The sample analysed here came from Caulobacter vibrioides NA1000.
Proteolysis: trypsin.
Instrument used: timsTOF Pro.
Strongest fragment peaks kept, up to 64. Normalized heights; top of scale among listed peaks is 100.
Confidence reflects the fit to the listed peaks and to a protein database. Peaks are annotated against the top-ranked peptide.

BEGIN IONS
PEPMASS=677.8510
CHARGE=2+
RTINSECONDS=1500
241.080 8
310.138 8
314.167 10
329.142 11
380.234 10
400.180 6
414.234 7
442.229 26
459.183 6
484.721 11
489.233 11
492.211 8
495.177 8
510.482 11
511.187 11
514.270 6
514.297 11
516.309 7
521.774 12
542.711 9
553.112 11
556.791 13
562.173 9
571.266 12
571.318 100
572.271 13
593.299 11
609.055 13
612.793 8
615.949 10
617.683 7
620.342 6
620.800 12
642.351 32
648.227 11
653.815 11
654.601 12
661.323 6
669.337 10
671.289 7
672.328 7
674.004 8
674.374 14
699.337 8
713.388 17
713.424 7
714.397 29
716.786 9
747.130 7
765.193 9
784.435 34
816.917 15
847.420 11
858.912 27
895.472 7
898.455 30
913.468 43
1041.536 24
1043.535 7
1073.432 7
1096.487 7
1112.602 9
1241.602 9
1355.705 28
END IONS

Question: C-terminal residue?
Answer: R (arginine).

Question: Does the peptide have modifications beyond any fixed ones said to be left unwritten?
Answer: No, there is none to report.

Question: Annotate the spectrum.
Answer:
y4 514.297
y5 571.318
y6 642.351
y7 713.388
y8 784.435
y9 913.468
y10 1041.536
y11^2 556.791
y12 1241.602
b3 314.167
b4 442.229
b5 571.266
y9-H2O 895.472
y12-NH3^2 612.793
a4 414.234
prec-NH3^2 669.337
int(EAQ) 329.142
int(AQEA) 400.180

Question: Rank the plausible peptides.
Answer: {"IEAQEAAAGPELR": "99%"}